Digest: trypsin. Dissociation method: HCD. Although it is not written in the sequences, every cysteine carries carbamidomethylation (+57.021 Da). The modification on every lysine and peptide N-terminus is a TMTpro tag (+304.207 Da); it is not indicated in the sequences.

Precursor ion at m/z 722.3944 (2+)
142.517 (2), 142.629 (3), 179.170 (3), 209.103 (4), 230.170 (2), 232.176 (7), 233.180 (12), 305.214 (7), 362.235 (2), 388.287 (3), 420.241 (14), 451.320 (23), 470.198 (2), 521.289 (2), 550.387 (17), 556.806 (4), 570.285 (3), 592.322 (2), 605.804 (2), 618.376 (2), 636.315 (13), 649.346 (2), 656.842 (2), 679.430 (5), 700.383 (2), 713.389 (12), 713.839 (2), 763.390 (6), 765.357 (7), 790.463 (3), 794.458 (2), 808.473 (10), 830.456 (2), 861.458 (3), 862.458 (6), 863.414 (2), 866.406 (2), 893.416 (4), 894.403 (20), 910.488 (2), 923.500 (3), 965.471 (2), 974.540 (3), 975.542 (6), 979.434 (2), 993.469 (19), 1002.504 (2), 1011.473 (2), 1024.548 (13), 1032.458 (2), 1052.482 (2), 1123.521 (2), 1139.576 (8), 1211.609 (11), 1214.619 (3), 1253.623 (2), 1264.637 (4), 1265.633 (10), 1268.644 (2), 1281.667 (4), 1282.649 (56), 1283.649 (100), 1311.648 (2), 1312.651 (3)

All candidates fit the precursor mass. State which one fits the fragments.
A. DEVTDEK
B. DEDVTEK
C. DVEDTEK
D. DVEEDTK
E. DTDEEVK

The peptide is DTDEEVK (E).

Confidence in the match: very high, 99%
Ions assigned:
451.32,y1 +K
550.39,y2 +V
679.43,y3 +E
808.47,y4 +E
923.50,y5 +D
1024.55,y6 +T
420.24,b1 +D
521.29,b2 +T
636.32,b3 +D
765.36,b4 +E
894.40,b5 +E
993.47,b6 +V
790.46,y4-H2O
866.41,a5
965.47,a6
713.39,parent-H2O++
305.21,intact tag